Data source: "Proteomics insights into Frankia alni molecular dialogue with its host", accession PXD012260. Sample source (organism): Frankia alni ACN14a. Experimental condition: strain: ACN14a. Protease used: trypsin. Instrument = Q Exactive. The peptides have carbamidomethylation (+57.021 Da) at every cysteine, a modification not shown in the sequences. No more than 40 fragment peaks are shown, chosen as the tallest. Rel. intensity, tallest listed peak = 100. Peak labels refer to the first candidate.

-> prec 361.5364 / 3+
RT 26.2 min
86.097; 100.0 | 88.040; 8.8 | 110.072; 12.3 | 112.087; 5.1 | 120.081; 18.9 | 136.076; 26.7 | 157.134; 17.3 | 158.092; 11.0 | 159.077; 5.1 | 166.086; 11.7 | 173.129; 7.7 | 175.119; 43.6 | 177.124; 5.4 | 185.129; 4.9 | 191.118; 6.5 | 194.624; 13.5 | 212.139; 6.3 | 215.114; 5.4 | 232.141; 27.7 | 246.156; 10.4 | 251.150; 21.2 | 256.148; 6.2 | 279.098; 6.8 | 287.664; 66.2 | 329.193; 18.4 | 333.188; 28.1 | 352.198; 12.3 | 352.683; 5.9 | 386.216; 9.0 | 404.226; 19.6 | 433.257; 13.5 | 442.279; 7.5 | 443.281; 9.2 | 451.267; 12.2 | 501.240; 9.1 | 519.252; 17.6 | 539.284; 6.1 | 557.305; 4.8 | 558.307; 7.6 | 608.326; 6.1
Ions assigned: 175.119 -> y1 +R, 232.141 -> y2 +G, 333.188 -> y3 +T, 404.226 -> y4 +A, 519.252 -> y5 +D, 251.150 -> b2 +LH, 352.198 -> b3 +T, 451.267 -> b4 +V, 158.092 -> y1-NH3, 215.114 -> y2-NH3, 386.216 -> y4-H2O, 501.240 -> y5-H2O, 433.257 -> b4-H2O, 159.077 -> internal TG, 86.097 -> imm L/I, 88.040 -> imm D, 110.072 -> imm H, 112.087 -> imm R-NH3
Candidate sequences:
* LHTVLDATGR | 0.99
Chemical formula: C46H79N15O15 | Share of listed intensity explained: 57% | Bond coverage: 8 of 9 | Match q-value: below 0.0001 | Protein match: Futalosine hydrolase (mqnB, Q0RB31) | Protein positions: 214-223 | Taxon: Frankia alni | Neutral mass: 1081.587 Da